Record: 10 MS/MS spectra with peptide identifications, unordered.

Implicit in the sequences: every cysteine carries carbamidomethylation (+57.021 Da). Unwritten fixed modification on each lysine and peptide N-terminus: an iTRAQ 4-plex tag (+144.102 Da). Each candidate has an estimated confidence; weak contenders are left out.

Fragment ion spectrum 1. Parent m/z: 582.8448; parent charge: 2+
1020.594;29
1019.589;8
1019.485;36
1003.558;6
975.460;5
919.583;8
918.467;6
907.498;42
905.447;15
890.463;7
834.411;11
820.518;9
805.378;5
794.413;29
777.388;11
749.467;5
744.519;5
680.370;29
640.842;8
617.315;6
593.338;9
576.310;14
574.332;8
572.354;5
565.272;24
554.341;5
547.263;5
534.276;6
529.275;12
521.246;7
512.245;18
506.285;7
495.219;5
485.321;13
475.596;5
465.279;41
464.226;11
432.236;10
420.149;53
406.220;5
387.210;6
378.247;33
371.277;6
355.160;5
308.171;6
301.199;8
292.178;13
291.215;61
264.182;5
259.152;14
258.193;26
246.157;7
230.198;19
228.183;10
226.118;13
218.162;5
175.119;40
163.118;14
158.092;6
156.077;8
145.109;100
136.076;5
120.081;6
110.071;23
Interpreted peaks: {"291.215": "y1 +K", "378.247": "y2 +S", "465.279": "y3 +S", "593.338": "y4 +Q", "680.370": "y5 +S", "794.413": "y6 +N", "907.498": "y7 +L", "258.193": "b1 +I", "371.277": "b2 +L", "485.321": "b3 +N", "572.354": "b4 +S", "576.310": "y4-17", "777.388": "y6-17", "890.463": "y7-17", "554.341": "b4-18", "230.198": "a1", "574.332": "p-17^2", "145.109": "tag ion"}
What it could be: {"ILNSQSSK": "very strong, 99%"}
Mods: only the fixed ones; Theoretical neutral mass: 1163.6754 Da; Intensity explained: 47%; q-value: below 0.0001; Protein: Conserved oligomeric Golgi complex subunit 2 (Cog2, Q921L5)

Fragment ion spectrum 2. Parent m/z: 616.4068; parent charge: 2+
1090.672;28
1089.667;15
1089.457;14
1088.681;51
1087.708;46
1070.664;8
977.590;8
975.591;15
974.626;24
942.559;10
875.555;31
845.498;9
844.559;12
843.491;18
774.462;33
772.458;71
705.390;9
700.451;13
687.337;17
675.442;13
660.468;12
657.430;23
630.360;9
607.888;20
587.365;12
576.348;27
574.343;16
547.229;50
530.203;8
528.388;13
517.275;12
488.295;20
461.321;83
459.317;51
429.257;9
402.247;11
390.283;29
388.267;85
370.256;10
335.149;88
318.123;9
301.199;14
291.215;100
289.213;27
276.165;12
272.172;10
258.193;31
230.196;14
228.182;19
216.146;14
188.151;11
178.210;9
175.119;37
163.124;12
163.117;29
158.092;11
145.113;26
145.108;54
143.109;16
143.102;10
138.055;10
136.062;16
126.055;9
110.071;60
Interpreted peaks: {"291.215": "y1 +K", "388.267": "y2 +P", "660.468": "y3 +K", "875.555": "y5 +SQ", "974.626": "y6 +V", "258.193": "b1 +L", "844.559": "b5", "370.256": "y2-18", "230.196": "a1", "607.888": "p-17^2", "488.295": "internal-SQK", "587.365": "internal-VSQK", "145.108": "tag ion"}
What it could be: {"LVSQKPK": "strong, 95%"}
Mods: only the fixed ones; Theoretical neutral mass: 1230.8025 Da; Intensity explained: 27%; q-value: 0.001; Protein: Glucosidase 2 subunit beta (Prkcsh, O08795)

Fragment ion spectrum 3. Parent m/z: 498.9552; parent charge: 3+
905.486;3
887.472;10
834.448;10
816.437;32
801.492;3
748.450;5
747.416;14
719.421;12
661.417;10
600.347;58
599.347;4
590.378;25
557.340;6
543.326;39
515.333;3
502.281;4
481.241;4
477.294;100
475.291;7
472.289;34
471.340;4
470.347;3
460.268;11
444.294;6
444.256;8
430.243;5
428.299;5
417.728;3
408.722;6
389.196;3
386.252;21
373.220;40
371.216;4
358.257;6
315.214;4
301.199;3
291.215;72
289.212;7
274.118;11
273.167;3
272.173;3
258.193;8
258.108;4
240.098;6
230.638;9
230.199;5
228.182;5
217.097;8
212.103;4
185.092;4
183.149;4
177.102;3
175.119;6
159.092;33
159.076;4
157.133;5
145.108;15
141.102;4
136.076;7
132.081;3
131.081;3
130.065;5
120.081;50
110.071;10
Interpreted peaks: {"291.215": "y1 +K", "477.294": "y2 +W", "590.378": "y3 +L", "661.417": "y4 +A", "748.450": "y5 +S", "258.193": "b1 +I", "373.220": "b2 +D", "472.289": "b3 +V", "543.326": "b4 +A", "600.347": "b5 +G", "747.416": "b6 +F", "834.448": "b7 +S", "905.486": "b8 +A", "460.268": "y2-17", "230.638": "y2-17^2", "816.437": "b7-18", "887.472": "b8-18", "230.199": "a1", "444.294": "a3", "515.333": "a4", "719.421": "a6", "131.081": "internal-SA-28", "159.076": "internal-SA", "120.081": "F immonium", "159.092": "W immonium", "145.108": "tag ion"}
What it could be: {"IDVAGFSALWK": "very strong, 99%"}
Mods: only the fixed ones; Theoretical neutral mass: 1493.8486 Da; Intensity explained: 75%; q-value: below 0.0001; Protein: Peflin (Pef1, Q8BFY6)

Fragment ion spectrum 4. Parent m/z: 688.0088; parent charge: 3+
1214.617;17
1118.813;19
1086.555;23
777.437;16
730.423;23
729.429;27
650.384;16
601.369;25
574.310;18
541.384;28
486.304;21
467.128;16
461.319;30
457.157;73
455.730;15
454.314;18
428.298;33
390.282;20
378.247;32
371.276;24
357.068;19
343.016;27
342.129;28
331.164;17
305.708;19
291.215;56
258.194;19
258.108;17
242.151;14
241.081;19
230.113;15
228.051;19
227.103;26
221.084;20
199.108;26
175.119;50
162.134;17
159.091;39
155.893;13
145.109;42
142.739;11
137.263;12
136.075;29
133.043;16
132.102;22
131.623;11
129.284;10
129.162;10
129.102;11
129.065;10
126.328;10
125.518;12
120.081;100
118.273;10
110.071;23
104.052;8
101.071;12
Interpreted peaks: {"132.102": "y1 +I", "258.194": "b1 +I", "371.276": "b2 +L", "601.369": "b4 +TE", "729.429": "b5 +Q", "1086.555": "b8 +NQD", "1214.617": "b9 +Q", "454.314": "b3-18", "342.129": "internal-PED", "457.157": "internal-PEDD", "101.071": "Q immonium", "120.081": "F immonium", "145.109": "tag ion"}
What it could be: {"ILTEQNQDQPEDDFII": "strong, 90%"}
Mods: only the fixed ones; Theoretical neutral mass: 2061.0024 Da; Intensity explained: 33%; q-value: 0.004; Protein: Serglycin (Srgn, P13609)

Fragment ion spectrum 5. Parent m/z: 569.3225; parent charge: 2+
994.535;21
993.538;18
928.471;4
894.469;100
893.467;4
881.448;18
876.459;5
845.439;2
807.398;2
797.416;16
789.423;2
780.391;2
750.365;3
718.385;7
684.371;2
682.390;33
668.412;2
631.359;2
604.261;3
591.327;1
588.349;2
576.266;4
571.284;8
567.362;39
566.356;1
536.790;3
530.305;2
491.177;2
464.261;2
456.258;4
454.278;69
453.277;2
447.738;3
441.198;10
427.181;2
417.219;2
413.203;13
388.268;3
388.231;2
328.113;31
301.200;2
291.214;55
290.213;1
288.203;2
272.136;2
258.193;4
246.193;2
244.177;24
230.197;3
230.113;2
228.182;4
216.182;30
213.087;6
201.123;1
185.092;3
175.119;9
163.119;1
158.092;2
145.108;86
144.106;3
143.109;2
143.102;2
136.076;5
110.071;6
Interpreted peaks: {"291.214": "y1 +K", "454.278": "y2 +Y", "567.362": "y3 +I", "682.390": "y4 +D", "797.416": "y5 +D", "894.469": "y6 +P", "447.738": "y6^2", "244.177": "b1 +V", "456.258": "b3 +PD", "571.284": "b4 +D", "684.371": "b5 +I", "780.391": "y5-17", "876.459": "y6-18", "216.182": "a1", "185.092": "internal-PD-28", "213.087": "internal-PD", "328.113": "internal-PDD", "441.198": "internal-PDDI", "604.261": "internal-PDDIY", "136.076": "Y immonium", "145.108": "tag ion"}
What it could be: {"VPDDIYK": "very strong, 99%"}
Mods: only the fixed ones; Theoretical neutral mass: 1136.6321 Da; Intensity explained: 76%; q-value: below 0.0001; Protein: 26S proteasome non-ATPase regulatory subunit 2 (Psmd2, Q8VDM4)

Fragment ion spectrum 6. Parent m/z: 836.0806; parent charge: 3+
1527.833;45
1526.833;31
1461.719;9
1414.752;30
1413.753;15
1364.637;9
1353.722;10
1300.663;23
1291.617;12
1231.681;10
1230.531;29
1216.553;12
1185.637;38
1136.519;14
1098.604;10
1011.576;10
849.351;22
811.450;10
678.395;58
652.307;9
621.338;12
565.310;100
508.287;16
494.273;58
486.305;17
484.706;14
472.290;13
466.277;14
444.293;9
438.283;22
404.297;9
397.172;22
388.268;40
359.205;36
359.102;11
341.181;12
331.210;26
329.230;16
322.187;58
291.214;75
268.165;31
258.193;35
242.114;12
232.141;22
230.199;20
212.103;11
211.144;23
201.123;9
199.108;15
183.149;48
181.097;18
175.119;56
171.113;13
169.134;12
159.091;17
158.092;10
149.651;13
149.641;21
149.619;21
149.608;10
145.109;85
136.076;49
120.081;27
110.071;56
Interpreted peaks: {"175.119": "y1 +R", "849.351": "y6", "1230.531": "y9 +PFH", "232.141": "b1 +S", "331.210": "b2 +V", "494.273": "b3 +Y", "565.310": "b4 +A", "678.395": "b5 +L", "158.092": "y1-17", "484.706": "y7-18^2", "466.277": "a3", "110.071": "H immonium", "120.081": "F immonium", "136.076": "Y immonium", "145.109": "tag ion"}
What it could be: {"SVYALPTESIAPFHTCYYSR": "strong, 90%"}
Mods: only the fixed ones; Theoretical neutral mass: 2505.2120 Da; Intensity explained: 39%; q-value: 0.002; Protein: Cap-specific mRNA (nucleoside-2'-O-)-methyltransferase 1 (Cmtr1, Q9DBC3)

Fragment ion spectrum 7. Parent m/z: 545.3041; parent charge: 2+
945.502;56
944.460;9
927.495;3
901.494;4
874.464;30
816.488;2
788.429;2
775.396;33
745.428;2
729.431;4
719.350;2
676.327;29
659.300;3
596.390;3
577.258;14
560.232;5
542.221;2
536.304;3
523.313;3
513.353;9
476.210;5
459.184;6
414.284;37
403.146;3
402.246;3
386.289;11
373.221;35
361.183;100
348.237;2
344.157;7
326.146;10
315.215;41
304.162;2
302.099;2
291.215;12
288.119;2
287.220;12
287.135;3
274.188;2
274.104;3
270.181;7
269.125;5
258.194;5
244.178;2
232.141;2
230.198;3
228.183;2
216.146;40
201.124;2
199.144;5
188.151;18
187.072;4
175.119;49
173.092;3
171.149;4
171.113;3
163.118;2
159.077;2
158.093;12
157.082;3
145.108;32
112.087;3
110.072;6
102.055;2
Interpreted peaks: {"175.119": "y1 +R", "304.162": "y2 +E", "361.183": "y3 +G", "476.210": "y4 +D", "577.258": "y5 +T", "676.327": "y6 +V", "775.396": "y7 +V", "874.464": "y8 +V", "216.146": "b1 +A", "315.215": "b2 +V", "414.284": "b3 +V", "513.353": "b4 +V", "729.431": "b6 +TD", "158.093": "y1-17", "287.135": "y2-17", "344.157": "y3-17", "459.184": "y4-17", "560.232": "y5-17", "659.300": "y6-17", "596.390": "b5-18", "188.151": "a1", "287.220": "a2", "386.289": "a3", "536.304": "p-18^2", "159.077": "internal-GE-28", "171.149": "internal-VV-28", "187.072": "internal-GE", "199.144": "internal-VV", "201.124": "internal-VT", "274.104": "internal-TDG", "302.099": "internal-DGE", "403.146": "internal-TDGE", "102.055": "E immonium", "112.087": "R-17 immonium", "145.108": "tag ion"}
What it could be: {"AVVVTDGER": "very strong, 99%"}
Mods: only the fixed ones; Theoretical neutral mass: 1088.5948 Da; Intensity explained: 73%; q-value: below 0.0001

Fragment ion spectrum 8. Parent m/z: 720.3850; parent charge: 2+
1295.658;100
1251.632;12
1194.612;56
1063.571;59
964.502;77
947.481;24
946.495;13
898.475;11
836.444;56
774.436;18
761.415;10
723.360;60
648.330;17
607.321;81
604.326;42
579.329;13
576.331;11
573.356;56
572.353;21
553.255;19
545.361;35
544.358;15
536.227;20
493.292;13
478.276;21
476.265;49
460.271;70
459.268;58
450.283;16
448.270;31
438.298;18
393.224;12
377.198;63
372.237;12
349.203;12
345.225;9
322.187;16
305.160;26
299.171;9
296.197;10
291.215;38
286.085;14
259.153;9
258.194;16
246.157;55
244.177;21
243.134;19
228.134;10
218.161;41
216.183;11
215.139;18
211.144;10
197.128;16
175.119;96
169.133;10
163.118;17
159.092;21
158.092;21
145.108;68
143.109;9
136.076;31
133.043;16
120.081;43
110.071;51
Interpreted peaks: {"175.119": "y1 +R", "322.187": "y2 +F", "393.224": "y3 +A", "553.255": "y4 +C", "723.360": "y6 +GI", "836.444": "y7 +L", "964.502": "y8 +Q", "1063.571": "y9 +V", "1194.612": "y10 +M", "246.157": "b1 +T", "377.198": "b2 +M", "476.265": "b3 +V", "604.326": "b4 +Q", "774.436": "b6 +LG", "158.092": "y1-17", "305.160": "y2-17", "536.227": "y4-17", "947.481": "y8-17", "218.161": "a1", "349.203": "a2", "448.270": "a3", "576.331": "a4", "228.134": "internal-VQ", "299.171": "internal-QLG", "120.081": "F immonium", "133.043": "C(cam) immonium", "145.108": "tag ion"}
What it could be: {"TMVQLGICAFR": "very strong, 99%"}
Mods: only the fixed ones; Theoretical neutral mass: 1438.7547 Da; Intensity explained: 52%; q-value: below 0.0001; Protein: Eukaryotic translation initiation factor 3 subunit C (Eif3c, Q8R1B4)

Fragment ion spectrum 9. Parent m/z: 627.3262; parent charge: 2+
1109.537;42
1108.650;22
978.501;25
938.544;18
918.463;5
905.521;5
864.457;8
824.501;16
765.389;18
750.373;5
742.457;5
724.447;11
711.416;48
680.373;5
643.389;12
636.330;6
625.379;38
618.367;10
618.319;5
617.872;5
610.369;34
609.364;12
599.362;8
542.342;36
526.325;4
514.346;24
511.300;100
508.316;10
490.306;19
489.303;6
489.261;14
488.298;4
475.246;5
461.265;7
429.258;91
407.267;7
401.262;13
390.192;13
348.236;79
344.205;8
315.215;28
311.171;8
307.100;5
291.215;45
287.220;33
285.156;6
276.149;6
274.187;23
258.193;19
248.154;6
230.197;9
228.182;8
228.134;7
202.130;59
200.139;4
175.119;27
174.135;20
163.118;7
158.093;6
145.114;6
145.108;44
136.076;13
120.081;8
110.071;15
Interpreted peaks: {"175.119": "y1 +R", "274.187": "y2 +V", "618.319": "y5 +NTE", "765.389": "y6 +F", "864.457": "y7 +V", "978.501": "y8 +N", "276.149": "b1 +M", "390.192": "b2 +N", "489.261": "b3 +V", "636.330": "b4 +F", "750.373": "b5 +N", "158.093": "y1-17", "248.154": "a1", "461.265": "a3", "120.081": "F immonium", "145.108": "tag ion"}
What it could be: {"MNVFNTEVR": "strong, 90%"}
Mods: only the fixed ones; Theoretical neutral mass: 1252.6356 Da; Intensity explained: 18%; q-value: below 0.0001; Protein: Sarcoplasmic/endoplasmic reticulum calcium ATPase 1 (Atp2a1, Q8R429)

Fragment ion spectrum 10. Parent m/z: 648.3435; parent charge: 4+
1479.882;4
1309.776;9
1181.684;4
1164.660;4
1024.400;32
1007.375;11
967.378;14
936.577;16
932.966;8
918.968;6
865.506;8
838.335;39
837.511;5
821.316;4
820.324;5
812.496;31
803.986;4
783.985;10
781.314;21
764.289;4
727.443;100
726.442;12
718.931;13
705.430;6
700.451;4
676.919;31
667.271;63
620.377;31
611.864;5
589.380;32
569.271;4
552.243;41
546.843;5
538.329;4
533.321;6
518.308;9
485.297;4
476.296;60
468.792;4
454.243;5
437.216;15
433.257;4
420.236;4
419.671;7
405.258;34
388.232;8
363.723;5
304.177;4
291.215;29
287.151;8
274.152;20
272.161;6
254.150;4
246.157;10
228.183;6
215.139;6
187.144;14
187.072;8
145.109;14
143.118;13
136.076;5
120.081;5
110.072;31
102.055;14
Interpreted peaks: {"291.215": "y1 +K", "405.258": "y2 +N", "476.296": "y3 +A", "589.380": "y4 +L", "726.442": "y5 +H", "363.723": "y5^2", "936.577": "y7 +PL", "468.792": "y7^2", "546.843": "y8^2 +R", "620.377": "y9^2 +F", "676.919": "y10^2 +I", "727.443": "y11^2 +T", "485.297": "y11^3", "783.985": "y12^2 +I", "812.496": "y13^2 +G", "274.152": "b1 +E", "437.216": "b2 +Y", "552.243": "b3 +D", "667.271": "b4 +D", "781.314": "b5 +N", "838.335": "b6 +G", "967.378": "b7 +E", "1024.400": "b8 +G", "932.966": "b15^2", "388.232": "y2-17", "538.329": "y8-17^2", "611.864": "y9-17^2", "718.931": "y11-17^2", "803.986": "y13-17^2", "764.289": "b5-17", "820.324": "b6-18", "821.316": "b6-17", "1007.375": "b8-17", "246.157": "a1", "187.072": "internal-GE", "187.144": "internal-IT-28", "215.139": "internal-IT", "254.150": "internal-GIT-18", "272.161": "internal-GIT", "304.177": "internal-FR", "518.308": "internal-TIFR", "102.055": "E immonium", "110.072": "H immonium", "120.081": "F immonium", "136.076": "Y immonium", "145.109": "tag ion"}
What it could be: {"EYDDNGEGITIFRPLHLANK": "very strong, 99%"}
Mods: only the fixed ones; Theoretical neutral mass: 2589.3431 Da; Intensity explained: 89%; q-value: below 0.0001; Protein: Protein disulfide-isomerase A3 (Pdia3, P27773)

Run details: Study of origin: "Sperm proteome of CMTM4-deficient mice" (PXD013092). The sample under study is from Mus musculus. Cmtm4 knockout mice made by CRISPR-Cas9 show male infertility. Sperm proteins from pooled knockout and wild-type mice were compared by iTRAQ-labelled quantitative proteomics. The sample: material: sperm; itraq mix: Cmtm4 knockout and wild type. Protease: trypsin. Spectrometer: Q Exactive.